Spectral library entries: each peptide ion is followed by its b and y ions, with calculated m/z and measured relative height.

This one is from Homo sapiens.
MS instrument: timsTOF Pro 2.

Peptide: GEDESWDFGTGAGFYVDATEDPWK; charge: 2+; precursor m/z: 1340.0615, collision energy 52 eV
333.1921 (rel. 84) (y2)
430.2449 (rel. 542) (y3)
518.1729 (rel. 551) (b5)
545.2719 (rel. 580) (y4)
674.3144 (rel. 822) (y5)
704.2522 (rel. 1000) (b6)
775.3621 (rel. 458) (y6)
819.2792 (rel. 542) (b7)
846.3992 (rel. 776) (y7)
966.3476 (rel. 710) (b8)
1124.4167 (rel. 383) (b10)
1223.5579 (rel. 84) (y10)
1456.5652 (rel. 243) (b14)
1555.7063 (rel. 430) (y14)

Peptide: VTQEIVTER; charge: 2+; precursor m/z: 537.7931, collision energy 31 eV
329.1819 (rel. 642) (b3)
405.2092 (rel. 610) (y3)
458.2245 (rel. 667) (b4)
504.2776 (rel. 358) (y4)
617.3617 (rel. 911) (y5)
670.3770 (rel. 211) (b6)
746.4043 (rel. 455) (y6)
874.4629 (rel. 1000) (y7)

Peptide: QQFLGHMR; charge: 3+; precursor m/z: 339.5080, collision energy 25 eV
222.1128 (rel. 98) (y3(2+))
250.6236 (rel. 152) (y4(2+))
306.1594 (rel. 384) (y2)
307.1656 (rel. 145) (y5(2+))
380.6998 (rel. 166) (y6(2+))
404.1928 (rel. 216) (b3)
443.2184 (rel. 150) (y3)
500.2398 (rel. 1000) (y4)
613.3239 (rel. 389) (y5)
760.3923 (rel. 117) (y6)

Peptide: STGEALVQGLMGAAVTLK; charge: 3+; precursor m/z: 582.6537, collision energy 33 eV
147.1128 (rel. 14) (y1)
260.1969 (rel. 288) (y2)
361.2445 (rel. 136) (y3)
375.1510 (rel. 84) (b4)
446.1881 (rel. 95) (b5)
460.3130 (rel. 142) (y4)
531.3501 (rel. 181) (y5)
544.8102 (rel. 166) (y11(2+))
559.2722 (rel. 178) (b6)
594.3445 (rel. 181) (y12(2+))
602.3872 (rel. 98) (y6)
658.3406 (rel. 203) (b7)
659.4086 (rel. 1000) (y7)
790.4492 (rel. 364) (y8)
843.4207 (rel. 105) (b9)
903.5332 (rel. 80) (y9)
956.5048 (rel. 69) (b10)
960.5547 (rel. 150) (y10)
1088.6133 (rel. 112) (y11)
1286.6409 (rel. 14) (b14)

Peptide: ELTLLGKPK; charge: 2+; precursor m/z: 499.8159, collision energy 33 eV
243.1339 (rel. 362) (b2)
244.1656 (rel. 483) (y2)
344.1816 (rel. 336) (b3)
372.2605 (rel. 428) (y3)
429.2820 (rel. 398) (y4)
457.2657 (rel. 218) (b4)
542.3661 (rel. 764) (y5)
655.4501 (rel. 1000) (y6)
756.4978 (rel. 1000) (y7)
869.5818 (rel. 207) (y8)